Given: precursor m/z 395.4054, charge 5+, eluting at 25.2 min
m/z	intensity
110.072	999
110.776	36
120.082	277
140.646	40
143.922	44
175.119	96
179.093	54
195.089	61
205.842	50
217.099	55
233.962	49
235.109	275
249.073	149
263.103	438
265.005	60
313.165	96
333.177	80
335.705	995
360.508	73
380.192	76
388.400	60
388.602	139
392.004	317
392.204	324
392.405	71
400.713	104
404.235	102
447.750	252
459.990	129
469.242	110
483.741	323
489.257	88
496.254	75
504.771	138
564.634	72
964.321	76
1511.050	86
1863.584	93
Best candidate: HGSLNRYHNSHPLRER
Assignment confidence: firm
Elemental formula: C83H129N33O24
Theoretical neutral mass: 1971.9888 Da
Precursor mass error: +0.9 ppm
Source protein: Probable splicing factor YJU2B (YJU2B, P13994)
Residues: 20-35
Protein's organism: Homo sapiens
Precursor neutral mass: 1971.991 Da
Interpreted peaks: H immonium at 110.07; y(1) at 175.12; b(2) at 195.09; b(6) 2+ at 333.18; y(5) 2+ at 335.71; b(9) 3+ at 360.51; p-NH3 5+ at 392.00; p-NH3 5+ 13C at 392.20; p-NH3 5+ 13C2 at 392.41; y(6) 2+ at 404.24; y(7) 2+ at 447.75; y(8)-NH3 2+ at 496.25; y(8) 2+ at 504.77; y(13) 3+ at 564.63

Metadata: Sample source (organism): Homo sapiens. The protease here was trypsin. The fragmentation method was HCD.